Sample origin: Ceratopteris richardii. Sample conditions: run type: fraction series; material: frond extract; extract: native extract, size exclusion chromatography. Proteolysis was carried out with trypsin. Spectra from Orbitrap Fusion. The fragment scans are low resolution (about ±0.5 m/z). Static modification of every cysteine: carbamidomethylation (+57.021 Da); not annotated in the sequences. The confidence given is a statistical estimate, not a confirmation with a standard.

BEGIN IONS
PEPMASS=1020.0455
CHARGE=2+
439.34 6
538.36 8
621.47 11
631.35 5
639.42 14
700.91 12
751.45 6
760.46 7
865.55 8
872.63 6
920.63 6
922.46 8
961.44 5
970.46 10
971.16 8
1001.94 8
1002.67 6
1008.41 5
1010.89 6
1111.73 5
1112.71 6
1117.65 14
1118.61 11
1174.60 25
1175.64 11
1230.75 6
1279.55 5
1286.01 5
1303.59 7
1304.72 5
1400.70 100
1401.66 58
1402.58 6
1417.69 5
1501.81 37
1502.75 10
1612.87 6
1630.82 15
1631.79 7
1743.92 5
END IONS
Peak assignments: 631.35 -> y6; 760.46 -> y7; 1117.65 -> y10; 1174.60 -> y11; 1303.59 -> y12; 1400.70 -> y13; 700.91 -> y13^2; 1501.81 -> y14; 751.45 -> y14^2; 1630.82 -> y15; 1743.92 -> y16; 872.63 -> y16^2; 970.46 -> y18^2; 538.36 -> b5; 639.42 -> b6; 865.55 -> b8; 922.46 -> b9; 1612.87 -> y15-H2O; 621.47 -> b6-H2O; 1118.61 -> y10 M+1; 1175.64 -> y11 M+1; 1304.72 -> y12 M+1; 1401.66 -> y13 M+1; 1502.75 -> y14 M+1; 1631.79 -> y15 M+1
Candidate: VPVLETPEGPLFESNAIAR
Estimated probability: 99%
Modifications: none
Monoisotopic mass: 2038.0735 Da
Error: +1.4 ppm
Intensity explained: 82%
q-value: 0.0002
Protein: Elongation factor 1-gamma (KP509_09G069500, A0A8T2U3M3)
Location: 54-72
Taxon: Ceratopteris richardii
Neutral mass: 2038.076 Da